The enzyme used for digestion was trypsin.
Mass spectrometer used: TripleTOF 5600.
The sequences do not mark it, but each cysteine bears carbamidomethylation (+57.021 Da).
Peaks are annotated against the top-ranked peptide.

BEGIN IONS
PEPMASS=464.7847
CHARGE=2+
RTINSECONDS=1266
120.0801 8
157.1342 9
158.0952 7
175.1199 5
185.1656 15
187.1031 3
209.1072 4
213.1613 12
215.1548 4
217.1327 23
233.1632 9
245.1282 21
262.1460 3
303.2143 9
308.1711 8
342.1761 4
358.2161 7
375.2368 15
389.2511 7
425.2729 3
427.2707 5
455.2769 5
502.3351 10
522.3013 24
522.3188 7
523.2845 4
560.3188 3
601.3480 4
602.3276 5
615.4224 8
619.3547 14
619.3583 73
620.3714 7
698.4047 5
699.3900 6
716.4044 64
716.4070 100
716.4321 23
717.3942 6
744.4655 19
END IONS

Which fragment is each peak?
175.1199 y1; 262.1460 y2; 375.2368 y3; 522.3013 y4; 619.3547 y5; 716.4070 y6; 213.1613 b2; 158.0952 y1-NH3; 245.1282 y2-NH3; 601.3480 y5-H2O; 602.3276 y5-NH3; 698.4047 y6-H2O; 699.3900 y6-NH3; 389.2511 b4-H2O; 185.1656 a2; 120.0801 Imm-F

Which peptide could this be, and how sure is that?
VLPPFLSR (0.99)

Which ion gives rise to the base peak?
The annotation at m/z 716.4070 is y6, which stands for the last 6 residues (PPFLSR), charge 1+.

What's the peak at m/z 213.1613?
m/z 213.1613 represents b2, namely the first 2 residues (VL), charge 1+.